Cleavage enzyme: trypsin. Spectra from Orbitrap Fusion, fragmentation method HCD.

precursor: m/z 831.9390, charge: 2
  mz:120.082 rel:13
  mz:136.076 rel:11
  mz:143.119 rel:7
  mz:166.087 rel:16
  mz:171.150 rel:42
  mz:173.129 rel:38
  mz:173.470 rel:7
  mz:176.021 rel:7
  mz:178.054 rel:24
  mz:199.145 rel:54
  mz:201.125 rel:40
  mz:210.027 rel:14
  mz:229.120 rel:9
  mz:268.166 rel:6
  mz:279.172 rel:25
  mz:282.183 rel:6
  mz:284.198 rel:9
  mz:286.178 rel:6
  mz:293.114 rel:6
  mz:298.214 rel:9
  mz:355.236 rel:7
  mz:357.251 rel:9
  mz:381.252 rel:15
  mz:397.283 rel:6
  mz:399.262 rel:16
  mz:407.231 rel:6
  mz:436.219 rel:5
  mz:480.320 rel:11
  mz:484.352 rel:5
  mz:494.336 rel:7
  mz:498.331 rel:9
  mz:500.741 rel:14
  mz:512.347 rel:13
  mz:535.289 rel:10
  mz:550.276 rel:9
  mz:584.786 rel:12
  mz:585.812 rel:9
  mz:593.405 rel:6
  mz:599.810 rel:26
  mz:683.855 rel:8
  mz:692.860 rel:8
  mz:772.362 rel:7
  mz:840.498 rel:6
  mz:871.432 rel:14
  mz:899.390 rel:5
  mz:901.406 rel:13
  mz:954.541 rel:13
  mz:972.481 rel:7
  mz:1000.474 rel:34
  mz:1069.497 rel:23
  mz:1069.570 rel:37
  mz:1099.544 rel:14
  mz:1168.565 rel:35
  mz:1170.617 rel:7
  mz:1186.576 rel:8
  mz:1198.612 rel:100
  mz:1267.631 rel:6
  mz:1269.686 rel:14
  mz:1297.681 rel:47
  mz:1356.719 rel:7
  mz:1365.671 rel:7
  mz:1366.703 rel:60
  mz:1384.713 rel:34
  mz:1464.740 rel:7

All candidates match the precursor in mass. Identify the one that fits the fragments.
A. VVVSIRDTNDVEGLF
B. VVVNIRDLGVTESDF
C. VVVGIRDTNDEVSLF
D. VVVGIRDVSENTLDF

Chosen: C (VVVGIRDTNDEVSLF).

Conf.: high, 99%
Identified fragments:
| m/z | ion |
|---|---|
| 1198.612 | b11 |
| 1366.703 | b13-H2O |
| 199.145 | b2 |
| 1297.681 | b12 |
| 171.150 | a2 |
| 201.125 | SL internal |
| 173.129 | SL-CO internal |
| 1069.570 | b10 |
| 1384.713 | b13 |
| 599.810 | b11^2 |
| 279.172 | y2 |
| 166.087 | y1 |
| 1269.686 | a12 |
| 954.541 | b9 |
| 120.082 | imm(F) |
| 535.289 | b10^2 |
| 298.214 | b3 |
| 229.120 | EV internal |
| 683.855 | b13-H2O^2 |
| 692.860 | b13^2 |
| 1356.719 | a13 |
| 1365.671 | y12 |
| 355.236 | b4 |
| 1464.740 | y13 |
| 1170.617 | a11 |
| 840.498 | b8 |